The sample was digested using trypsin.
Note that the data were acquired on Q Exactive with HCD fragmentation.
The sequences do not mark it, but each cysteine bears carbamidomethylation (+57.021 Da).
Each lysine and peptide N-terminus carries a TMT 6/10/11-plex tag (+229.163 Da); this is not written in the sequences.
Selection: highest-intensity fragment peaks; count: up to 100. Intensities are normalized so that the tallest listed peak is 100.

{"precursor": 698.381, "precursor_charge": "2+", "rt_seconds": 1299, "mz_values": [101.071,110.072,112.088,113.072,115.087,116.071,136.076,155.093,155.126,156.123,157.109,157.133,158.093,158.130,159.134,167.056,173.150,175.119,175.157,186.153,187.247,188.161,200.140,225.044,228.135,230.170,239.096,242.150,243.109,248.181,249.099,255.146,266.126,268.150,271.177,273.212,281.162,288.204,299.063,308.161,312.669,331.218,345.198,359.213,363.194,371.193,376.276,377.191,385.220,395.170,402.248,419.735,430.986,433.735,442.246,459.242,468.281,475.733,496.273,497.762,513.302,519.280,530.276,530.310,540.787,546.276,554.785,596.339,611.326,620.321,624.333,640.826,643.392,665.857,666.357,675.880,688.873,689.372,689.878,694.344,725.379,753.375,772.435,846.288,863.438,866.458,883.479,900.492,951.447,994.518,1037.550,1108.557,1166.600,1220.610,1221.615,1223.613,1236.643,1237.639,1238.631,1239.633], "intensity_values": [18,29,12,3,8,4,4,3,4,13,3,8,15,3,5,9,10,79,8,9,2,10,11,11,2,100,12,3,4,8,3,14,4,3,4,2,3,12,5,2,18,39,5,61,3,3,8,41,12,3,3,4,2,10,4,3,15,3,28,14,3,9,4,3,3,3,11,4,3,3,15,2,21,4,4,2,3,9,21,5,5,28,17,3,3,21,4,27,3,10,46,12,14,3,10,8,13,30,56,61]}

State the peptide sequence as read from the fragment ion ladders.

Precursor (2+) at m/z 698.381: neutral mass 1394.747 Da.

y series, C-terminal end first, starting from the mass of water plus a proton (19.018):
y1 175.119: +156.101 = R
y2 288.204: +113.085 = L/I
y3 402.248: +114.044 = N
y4 530.310: +128.062 = Q
y5 643.392: +113.082 = L/I
y6 772.435: +129.043 = E
y7 900.492: +128.057 = Q
y8 1037.550: +137.058 = H
From the final y ion to the full peptide (MH+): 358.20 = E with the terminal +229.16

b series, read from the N-terminus, starting from a proton (1.007):
b1 359.213: +358.206 = E with the terminal +229.16
b2 496.273: +137.060 = H
b3 624.333: +128.060 = Q
b4 753.375: +129.042 = E
b5 866.458: +113.083 = L/I
b6 994.518: +128.060 = Q
b7 1108.557: +114.039 = N
Whole peptide (MH+, less water) minus the last b ion: 269.19 = a gap consistent with L/I + R

The peptide comes out as EHQELQNLR, calculated mass 1394.747 Da. Caveat: nothing in these steps tells L from I.

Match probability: 99%
Fragment matches: 175.119 -> y1, 288.204 -> y2, 402.248 -> y3, 530.310 -> y4, 643.392 -> y5, 772.435 -> y6, 900.492 -> y7, 1037.550 -> y8, 519.280 -> y8(2+), 359.213 -> b1, 496.273 -> b2, 624.333 -> b3, 753.375 -> b4, 377.191 -> b4(2+), 866.458 -> b5, 433.735 -> b5(2+), 994.518 -> b6, 497.762 -> b6(2+), 1108.557 -> b7, 554.785 -> b7(2+), 611.326 -> b8(2+), 157.109 -> y1-H2O, 158.093 -> y1-NH3, 271.177 -> y2-NH3, 385.220 -> y3-NH3, 546.276 -> b7-NH3(2+), 331.218 -> a1, 468.281 -> a2, 596.339 -> a3, 725.379 -> a4, 689.372 -> precursor-H2O(2+), 200.140 -> int. NL-CO, 228.135 -> int. NL, 242.150 -> int. LQ, 243.109 -> int. QN, 266.126 -> int. HQ, 371.193 -> int. QEL, 395.170 -> int. HQE, 101.071 -> imm(Q), 110.072 -> imm(H), 112.088 -> imm(R-NH3), 230.170 -> intact tag